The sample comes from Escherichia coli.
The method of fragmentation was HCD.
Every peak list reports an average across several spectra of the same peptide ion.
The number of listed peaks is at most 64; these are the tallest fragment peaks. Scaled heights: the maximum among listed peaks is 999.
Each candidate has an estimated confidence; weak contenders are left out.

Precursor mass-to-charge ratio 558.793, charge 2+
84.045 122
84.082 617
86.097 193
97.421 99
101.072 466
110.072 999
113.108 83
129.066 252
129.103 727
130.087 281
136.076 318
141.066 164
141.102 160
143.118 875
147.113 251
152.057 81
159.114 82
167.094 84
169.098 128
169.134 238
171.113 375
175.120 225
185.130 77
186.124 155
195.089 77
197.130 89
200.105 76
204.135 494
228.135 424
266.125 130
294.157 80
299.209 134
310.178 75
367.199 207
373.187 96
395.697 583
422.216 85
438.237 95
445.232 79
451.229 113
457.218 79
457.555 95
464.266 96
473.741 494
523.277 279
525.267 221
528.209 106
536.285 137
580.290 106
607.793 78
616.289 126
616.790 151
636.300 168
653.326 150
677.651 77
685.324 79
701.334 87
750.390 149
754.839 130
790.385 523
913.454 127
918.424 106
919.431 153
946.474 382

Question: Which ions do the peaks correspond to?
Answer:
204.135 → y1 +K[+57.0215]
367.199 → y2 +Y
438.237 → y3 +A
525.267 → y4 +S
653.326 → y5 +Q
790.385 → y6 +H
395.697 → y6^2
445.232 → y7^2 +V
946.474 → y8 +G
473.741 → y8^2
523.277 → y9^2 +V
171.113 → b2 +AV
228.135 → b3 +G
464.266 → b5 +VH
750.390 → b8 +QSA
913.454 → b9 +Y
186.124 → y1-18
636.300 → y5-17
143.118 → a2
266.125 → internal HQ
294.157 → internal GVH
422.216 → internal GVHQ
84.045 → imm(Q-17)
101.072 → imm(Q)
110.072 → imm(H)
136.076 → imm(Y)

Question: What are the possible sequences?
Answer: AVGVHQSAYK[+57.0215], 99%